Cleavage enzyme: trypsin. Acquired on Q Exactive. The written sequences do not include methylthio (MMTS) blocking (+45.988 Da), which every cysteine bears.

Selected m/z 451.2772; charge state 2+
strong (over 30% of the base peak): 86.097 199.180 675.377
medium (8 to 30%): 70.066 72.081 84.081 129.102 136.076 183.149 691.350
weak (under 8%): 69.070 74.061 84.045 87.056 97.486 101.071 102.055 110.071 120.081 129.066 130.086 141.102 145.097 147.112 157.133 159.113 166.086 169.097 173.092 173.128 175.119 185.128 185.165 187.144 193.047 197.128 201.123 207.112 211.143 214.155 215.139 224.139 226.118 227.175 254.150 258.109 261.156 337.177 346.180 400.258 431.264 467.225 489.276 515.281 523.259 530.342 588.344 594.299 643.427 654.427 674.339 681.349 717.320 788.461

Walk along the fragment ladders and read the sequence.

Converting the precursor at m/z 451.2772 (2+) to neutral mass gives 900.540 Da.

Start at 19.018 (water plus a proton) and follow the y series from the C-terminus:
y1 175.119: +156.101 = R
y? 489.276: +314.157 = possibly K + W, or Q + W
y? 588.344: +99.068 = V
y? 675.377: +87.033 = S
y? 788.461: +113.084 = L/I
Spacing between the final y ion and MH+: 113.09 = L/I

Sequence with mass gaps: LLSV(314.157 Da)R. I and L are not distinguished.

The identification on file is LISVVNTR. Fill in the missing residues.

314.157: VNT, 314.159 by calculation
Total: 900.539 Da calculated, 900.540 Da from the precursor.

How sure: 99%
Ion assignments: {"Imm-V": 72.081, "Imm-T": 74.061, "Imm-L/I": 86.097, "Imm-N": 87.056, "int. IS-CO": 173.128, "y1": 175.119, "a2": 199.180, "int. IS": 201.123, "b2": 227.175, "y4": 489.276, "y5": 588.344, "y6": 675.377, "y7": 788.461}